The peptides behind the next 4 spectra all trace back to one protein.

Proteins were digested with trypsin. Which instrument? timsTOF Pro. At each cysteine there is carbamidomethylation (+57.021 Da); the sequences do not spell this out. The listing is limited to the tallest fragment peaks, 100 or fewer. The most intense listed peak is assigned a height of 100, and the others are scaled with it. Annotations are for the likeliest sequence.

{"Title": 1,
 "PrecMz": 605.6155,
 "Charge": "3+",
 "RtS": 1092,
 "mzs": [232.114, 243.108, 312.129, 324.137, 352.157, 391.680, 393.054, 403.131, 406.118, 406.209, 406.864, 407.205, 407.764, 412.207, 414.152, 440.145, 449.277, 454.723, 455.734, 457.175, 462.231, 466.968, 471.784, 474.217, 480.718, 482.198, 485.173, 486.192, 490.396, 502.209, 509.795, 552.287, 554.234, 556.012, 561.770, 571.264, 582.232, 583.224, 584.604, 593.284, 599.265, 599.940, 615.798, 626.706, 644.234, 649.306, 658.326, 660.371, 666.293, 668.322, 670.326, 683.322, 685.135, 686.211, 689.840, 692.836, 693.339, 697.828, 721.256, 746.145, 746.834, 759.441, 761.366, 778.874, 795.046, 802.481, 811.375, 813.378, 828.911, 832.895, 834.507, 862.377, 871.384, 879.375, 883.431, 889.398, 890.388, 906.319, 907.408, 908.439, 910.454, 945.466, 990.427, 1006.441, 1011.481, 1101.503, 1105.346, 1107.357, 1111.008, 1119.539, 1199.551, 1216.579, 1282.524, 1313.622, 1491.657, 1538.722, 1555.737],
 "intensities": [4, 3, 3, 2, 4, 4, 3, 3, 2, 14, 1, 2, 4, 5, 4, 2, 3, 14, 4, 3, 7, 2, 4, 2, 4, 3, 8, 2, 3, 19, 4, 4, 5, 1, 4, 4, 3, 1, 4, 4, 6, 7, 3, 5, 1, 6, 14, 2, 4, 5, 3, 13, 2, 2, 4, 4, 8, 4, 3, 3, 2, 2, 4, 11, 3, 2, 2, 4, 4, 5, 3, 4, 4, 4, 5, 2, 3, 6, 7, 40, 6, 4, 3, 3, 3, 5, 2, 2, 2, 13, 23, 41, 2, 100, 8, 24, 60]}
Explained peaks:
* 683.32 = y5
* 811.38 = y6
* 908.44 = y7
* 454.72 = y7²⁺
* 1119.54 = y9
* 1216.58 = y10
* 1313.62 = y11
* 692.84 = y12²⁺
* 1555.74 = y14
* 502.21 = b5
* 599.27 = b6
* 907.41 = b9
* 666.29 = y5-NH3
* 1199.55 = y10-NH3
* 1538.72 = y14-NH3
* 414.15 = b4-NH3
* 485.17 = b5-NH3
* 582.23 = b6-NH3
* 889.40 = b9-H2O
* 890.39 = b9-NH3
* 232.11 = a2
* 571.26 = a6
* 599.94 = prec-NH3³⁺
* 243.11 = internal-GNA
* 406.21 = internal-PPPN
Ranked matches:
  CVGNAPPPNPQGCYRK	0.99

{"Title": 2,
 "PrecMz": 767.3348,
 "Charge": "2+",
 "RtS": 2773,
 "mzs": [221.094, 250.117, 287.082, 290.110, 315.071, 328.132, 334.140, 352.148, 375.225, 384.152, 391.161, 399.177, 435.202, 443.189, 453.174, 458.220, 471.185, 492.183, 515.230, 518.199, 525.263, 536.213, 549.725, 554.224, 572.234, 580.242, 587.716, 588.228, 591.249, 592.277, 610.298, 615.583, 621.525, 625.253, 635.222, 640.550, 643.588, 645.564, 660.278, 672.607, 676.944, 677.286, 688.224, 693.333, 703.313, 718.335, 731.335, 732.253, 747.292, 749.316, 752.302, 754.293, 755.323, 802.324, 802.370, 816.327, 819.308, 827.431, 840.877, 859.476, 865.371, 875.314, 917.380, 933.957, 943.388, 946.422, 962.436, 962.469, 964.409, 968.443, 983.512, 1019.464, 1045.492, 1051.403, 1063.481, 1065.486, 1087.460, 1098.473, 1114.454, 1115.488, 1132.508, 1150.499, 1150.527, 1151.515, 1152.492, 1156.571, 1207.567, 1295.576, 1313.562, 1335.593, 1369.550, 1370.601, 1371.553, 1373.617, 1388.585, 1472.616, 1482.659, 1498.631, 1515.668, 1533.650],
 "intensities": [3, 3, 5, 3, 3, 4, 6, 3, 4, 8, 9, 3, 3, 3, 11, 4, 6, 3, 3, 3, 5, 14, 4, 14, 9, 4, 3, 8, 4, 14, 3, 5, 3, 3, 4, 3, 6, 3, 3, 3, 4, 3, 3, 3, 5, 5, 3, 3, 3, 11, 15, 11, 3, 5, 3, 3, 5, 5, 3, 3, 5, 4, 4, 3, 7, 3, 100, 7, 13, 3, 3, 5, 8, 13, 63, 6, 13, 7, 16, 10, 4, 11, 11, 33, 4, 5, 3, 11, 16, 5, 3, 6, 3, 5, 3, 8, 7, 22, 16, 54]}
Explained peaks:
* 375.23 = y3
* 592.28 = y5
* 752.30 = y6
* 865.37 = y7
* 962.44 = y8
* 1063.48 = y9
* 1150.53 = y10
* 1313.56 = y11
* 1370.60 = y12
* 221.09 = b2
* 384.15 = b3
* 471.19 = b4
* 572.23 = b5
* 1045.49 = y9-H2O
* 1132.51 = y10-H2O
* 1295.58 = y11-H2O
* 677.29 = y12-NH3²⁺
* 453.17 = b4-H2O
* 554.22 = b5-H2O
* 1369.55 = b12-H2O
* 443.19 = a4
* 334.14 = internal-YST-H2O
* 352.15 = internal-YST
* 588.23 = internal-PICGC
Ranked matches:
  YGYSTPICGCLDK	0.99

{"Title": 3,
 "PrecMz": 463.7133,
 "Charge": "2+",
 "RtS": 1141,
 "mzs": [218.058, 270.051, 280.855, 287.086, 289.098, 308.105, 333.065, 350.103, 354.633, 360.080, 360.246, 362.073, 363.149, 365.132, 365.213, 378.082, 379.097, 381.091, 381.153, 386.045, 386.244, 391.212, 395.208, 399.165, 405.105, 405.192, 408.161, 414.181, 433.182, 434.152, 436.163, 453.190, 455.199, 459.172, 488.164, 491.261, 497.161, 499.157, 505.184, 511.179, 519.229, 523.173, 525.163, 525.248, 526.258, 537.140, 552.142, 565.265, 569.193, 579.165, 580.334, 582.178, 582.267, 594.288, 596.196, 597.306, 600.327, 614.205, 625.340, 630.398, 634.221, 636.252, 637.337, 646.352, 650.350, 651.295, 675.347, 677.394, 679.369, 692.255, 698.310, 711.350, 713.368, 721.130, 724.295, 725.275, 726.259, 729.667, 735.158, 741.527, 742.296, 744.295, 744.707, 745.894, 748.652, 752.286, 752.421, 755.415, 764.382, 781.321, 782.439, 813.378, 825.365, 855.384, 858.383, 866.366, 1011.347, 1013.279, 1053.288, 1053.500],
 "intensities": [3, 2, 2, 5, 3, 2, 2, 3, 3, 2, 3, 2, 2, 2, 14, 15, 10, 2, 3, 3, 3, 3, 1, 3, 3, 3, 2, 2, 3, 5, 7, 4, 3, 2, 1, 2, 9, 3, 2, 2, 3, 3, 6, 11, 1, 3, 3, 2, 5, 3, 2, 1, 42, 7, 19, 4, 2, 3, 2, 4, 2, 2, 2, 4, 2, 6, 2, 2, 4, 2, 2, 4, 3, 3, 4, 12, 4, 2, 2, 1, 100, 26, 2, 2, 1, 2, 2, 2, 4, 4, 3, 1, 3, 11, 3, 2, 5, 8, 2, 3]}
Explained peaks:
* 365.21 = y3
* 525.25 = y4
* 582.27 = y5
* 742.30 = y6
* 855.38 = y7
* 725.28 = y6-NH3
* 455.20 = prec-NH3²⁺
* 436.16 = internal-GCFA
Ranked matches:
  AICGCFAK	0.98

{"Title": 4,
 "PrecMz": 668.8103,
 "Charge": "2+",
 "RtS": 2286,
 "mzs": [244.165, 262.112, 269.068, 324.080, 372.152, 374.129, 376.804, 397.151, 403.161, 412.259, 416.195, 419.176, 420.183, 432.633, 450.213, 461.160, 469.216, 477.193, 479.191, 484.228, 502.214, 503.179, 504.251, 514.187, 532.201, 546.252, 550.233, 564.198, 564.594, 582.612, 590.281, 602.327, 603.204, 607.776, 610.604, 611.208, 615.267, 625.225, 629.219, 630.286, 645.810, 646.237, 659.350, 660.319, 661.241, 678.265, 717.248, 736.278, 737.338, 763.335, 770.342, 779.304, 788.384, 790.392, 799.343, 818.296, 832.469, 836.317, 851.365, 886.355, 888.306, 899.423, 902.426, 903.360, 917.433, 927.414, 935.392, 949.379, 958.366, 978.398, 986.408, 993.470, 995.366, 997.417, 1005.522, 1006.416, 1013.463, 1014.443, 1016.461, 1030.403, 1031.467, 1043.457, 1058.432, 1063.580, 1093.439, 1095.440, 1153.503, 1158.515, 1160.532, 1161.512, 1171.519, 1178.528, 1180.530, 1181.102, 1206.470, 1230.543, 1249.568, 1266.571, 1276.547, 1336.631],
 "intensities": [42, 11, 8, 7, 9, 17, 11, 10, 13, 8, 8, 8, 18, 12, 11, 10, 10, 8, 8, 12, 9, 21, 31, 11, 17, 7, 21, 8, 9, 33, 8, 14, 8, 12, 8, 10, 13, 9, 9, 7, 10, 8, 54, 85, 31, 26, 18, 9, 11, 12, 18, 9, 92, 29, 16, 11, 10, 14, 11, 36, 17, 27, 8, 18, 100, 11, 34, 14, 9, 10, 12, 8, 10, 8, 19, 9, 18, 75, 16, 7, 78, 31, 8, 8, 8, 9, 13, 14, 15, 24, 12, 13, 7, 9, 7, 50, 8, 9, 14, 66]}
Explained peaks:
* 244.17 = y2
* 602.33 = y5
* 659.35 = y6
* 788.38 = y7
* 917.43 = y8
* 1031.47 = y9
* 1178.53 = y10
* 420.18 = b4
* 678.27 = b6
* 1093.44 = b10
* 899.42 = y8-H2O
* 450.21 = y8-H2O²⁺
* 1013.46 = y9-H2O
* 1014.44 = y9-NH3
* 1160.53 = y10-H2O
* 1161.51 = y10-NH3
* 403.16 = b4-NH3
* 532.20 = b5-NH3
* 661.24 = b6-NH3
* 416.20 = internal-GVCV
Ranked matches:
  ASFNEEGVCVPK	0.99

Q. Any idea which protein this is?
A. Putative keratin-associated protein (A0A8K1W198).

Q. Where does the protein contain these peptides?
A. ASFNEEGVCVPK (84-95), AICGCFAK (125-132), CVGNAPPPNPQGCYRK (334-349), YGYSTPICGCLDK (449-461).

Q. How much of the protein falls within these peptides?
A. The covered part amounts to 49 of 633 residues (8%).